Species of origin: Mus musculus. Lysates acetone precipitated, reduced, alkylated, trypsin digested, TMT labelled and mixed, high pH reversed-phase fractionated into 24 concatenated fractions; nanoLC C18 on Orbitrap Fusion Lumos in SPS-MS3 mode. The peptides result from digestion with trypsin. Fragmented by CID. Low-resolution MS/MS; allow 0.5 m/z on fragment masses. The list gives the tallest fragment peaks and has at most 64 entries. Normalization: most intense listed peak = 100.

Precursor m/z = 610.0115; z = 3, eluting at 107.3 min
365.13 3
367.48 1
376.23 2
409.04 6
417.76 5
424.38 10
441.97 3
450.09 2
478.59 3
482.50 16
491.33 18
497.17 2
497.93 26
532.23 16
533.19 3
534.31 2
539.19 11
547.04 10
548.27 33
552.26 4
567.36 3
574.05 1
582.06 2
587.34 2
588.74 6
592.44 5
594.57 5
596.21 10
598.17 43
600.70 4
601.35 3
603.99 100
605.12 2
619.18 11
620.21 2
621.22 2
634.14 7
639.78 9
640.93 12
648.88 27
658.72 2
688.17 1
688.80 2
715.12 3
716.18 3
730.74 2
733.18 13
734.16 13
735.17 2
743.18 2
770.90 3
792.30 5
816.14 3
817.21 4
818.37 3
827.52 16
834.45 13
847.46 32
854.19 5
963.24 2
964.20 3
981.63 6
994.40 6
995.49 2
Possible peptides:
* [TMT6plex]-LYDLLFTNSPFLR [0.99]
PTMs: a TMT 6/10/11-plex tag on the N-terminus
Theoretical neutral mass: 1827.0134 Da
Organism: Mus musculus
Peaks accounted for: [(532.23, "y4"), (619.18, "y5"), (733.18, "y6"), (834.45, "y7"), (417.76, "y7++"), (491.33, "y8++"), (847.46, "b5"), (424.38, "b5++"), (994.40, "b6"), (497.93, "b6++"), (648.88, "b9++"), (770.90, "b11++"), (827.52, "b12++"), (639.78, "b9-H2O++"), (548.27, "b7++ or y9++"), (533.19, "y4 isotope"), (620.21, "y5 isotope"), (995.49, "b6 isotope")]